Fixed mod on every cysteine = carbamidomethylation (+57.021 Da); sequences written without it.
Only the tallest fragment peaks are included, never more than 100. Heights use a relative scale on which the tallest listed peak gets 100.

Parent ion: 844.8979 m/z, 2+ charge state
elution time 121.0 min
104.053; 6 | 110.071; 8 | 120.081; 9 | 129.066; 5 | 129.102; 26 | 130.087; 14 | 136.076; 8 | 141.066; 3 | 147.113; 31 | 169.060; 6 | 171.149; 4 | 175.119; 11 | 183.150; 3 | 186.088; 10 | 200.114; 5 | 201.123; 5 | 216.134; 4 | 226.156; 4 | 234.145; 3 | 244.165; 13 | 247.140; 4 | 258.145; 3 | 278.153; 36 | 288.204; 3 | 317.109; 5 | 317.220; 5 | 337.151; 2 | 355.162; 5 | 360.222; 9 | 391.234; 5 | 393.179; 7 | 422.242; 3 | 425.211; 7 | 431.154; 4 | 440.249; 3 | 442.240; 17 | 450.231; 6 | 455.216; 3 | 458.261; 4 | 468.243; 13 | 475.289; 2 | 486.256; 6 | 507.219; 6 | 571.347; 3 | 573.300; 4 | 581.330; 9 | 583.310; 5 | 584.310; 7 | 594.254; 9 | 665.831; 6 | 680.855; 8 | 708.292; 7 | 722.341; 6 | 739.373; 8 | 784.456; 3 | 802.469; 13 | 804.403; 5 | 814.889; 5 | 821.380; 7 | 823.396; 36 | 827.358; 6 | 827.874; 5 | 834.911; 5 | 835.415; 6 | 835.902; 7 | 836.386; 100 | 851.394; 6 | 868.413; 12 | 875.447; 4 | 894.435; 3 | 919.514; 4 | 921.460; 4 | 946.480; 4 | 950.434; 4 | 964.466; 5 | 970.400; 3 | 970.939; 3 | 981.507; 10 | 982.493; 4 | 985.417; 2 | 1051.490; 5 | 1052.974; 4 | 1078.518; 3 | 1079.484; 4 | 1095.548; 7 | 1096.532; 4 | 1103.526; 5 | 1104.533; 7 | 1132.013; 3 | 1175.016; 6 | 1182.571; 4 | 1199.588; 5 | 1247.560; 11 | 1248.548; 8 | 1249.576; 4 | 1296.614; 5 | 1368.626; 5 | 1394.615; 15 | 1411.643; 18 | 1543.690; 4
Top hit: (+43.01)-RIEPAEELNSNDMK
Confidence: 99%
Not ruled out: n/a
Mods: carbamylation on the N-terminus
Calculated monoisotopic mass: 1687.7835 Da
Share of listed intensity explained: 51%
Backbone bonds with an ion: 10 of 13
Source protein: Proliferation marker protein Ki-67 (MKI67, P46013)
Species: Homo sapiens
Residues the ladder does not order: I2-E3, P4-E6
Peak assignments: 104.053 = imm. M; 129.102 = y1-H2O+; 130.087 = y1-NH3+; 147.113 = y1+; 200.114 = b1+; 278.153 = y2+; 317.109 = SND internal; 393.179 = y3+; 425.211 = b3-NH3+; 431.154 = NSND internal; 442.240 = b3+; 507.219 = y4+; 594.254 = y5+; 708.292 = y6+; 722.341 = b6-NH3+; 739.373 = b6+; 821.380 = y7+; 835.902 = p-H2O++; 836.386 = p-NH3++; 851.394 = b7-NH3+; 868.413 = b7+; 950.434 = y8+; 964.466 = b8-NH3+; 981.507 = b8+; 1078.518 = b9-NH3+; 1095.548 = b9+; 1182.571 = b10+; 1247.560 = y11+; 1296.614 = b11+; 1394.615 = b12-NH3+; 1411.643 = b12+

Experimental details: This one is from Homo sapiens. Sample conditions: material: cell line; strain: SNU119. Cleaved with trypsin. For these spectra the fragmentation method was HCD.